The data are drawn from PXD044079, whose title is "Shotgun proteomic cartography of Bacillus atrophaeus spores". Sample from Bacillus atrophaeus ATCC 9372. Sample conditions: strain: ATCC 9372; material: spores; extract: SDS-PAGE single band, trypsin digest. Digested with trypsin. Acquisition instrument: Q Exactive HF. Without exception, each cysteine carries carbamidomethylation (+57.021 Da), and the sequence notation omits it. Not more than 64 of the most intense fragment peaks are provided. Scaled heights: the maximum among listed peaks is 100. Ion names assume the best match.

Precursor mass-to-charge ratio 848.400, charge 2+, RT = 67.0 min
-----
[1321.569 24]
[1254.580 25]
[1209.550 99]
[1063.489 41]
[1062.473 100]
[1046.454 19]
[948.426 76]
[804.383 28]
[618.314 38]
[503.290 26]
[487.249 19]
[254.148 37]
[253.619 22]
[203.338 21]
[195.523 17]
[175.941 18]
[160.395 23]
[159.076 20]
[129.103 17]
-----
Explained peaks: b2 at 159.076 | b3-18 at 254.148 | b5 at 487.249 | y4 at 503.290 | y5 at 618.314 | y7 at 804.383 | y9 at 948.426 | y10 at 1062.473 | y11 at 1209.550
Possible sequences: {"ASLSQFNGSADDTNIR": 0.90}
Molecular formula: C69H110N22O28; Share of listed intensity explained: 66%; Bonds covered: 7 of 15; Protein: Putative pyruvate, phosphate dikinase regulatory protein (BATR1942_10925, A0ABM5LYZ4); Species: Bacillus atrophaeus; Residues whose order the peaks leave open: A1-S2, L3-Q5, G8-S9, A10-D11, T13-R16